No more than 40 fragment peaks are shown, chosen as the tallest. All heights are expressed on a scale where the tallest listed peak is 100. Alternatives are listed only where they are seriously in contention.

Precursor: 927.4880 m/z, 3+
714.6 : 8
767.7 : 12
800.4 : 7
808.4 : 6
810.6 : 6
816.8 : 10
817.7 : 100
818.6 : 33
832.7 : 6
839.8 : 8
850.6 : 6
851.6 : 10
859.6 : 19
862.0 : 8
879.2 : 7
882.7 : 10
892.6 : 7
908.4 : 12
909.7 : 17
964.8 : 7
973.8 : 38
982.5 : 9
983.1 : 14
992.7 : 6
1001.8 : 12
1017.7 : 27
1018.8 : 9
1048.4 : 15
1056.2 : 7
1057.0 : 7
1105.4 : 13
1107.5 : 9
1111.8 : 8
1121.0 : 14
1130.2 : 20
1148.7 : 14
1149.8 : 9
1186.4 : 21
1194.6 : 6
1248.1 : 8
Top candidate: LDVDENPSTAAKYEVMSIPTLIVFK
Assignment confidence: 90%
Modifications: none
Monoisotopic mass: 2779.4354 Da
Precursor error: +2.4 ppm
Backbone bonds with an ion: 7 of 24
Measured neutral mass: 2779.442 Da
Fragment matches: 817.7 is y7, 973.8 is b18-H2O(2+), 818.6 is y7+i, 1017.7 is y9, 1048.4 is y19(2+), 1148.7 is y10, 1105.4 is y20(2+), 767.7 is b14(2+), 882.7 is b16(2+), 1018.8 is y9+i, 982.5 is b18(2+), 1149.8 is y10+i, 1194.6 is b22(2+)

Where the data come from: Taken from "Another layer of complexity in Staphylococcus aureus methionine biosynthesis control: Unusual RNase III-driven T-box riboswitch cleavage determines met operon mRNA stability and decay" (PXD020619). The sample originates from Staphylococcus aureus subsp. aureus str. Newman. Proteolysis was carried out with trypsin. The data were collected using CID fragmentation. Low-resolution MS/MS; allow 0.5 m/z on fragment masses.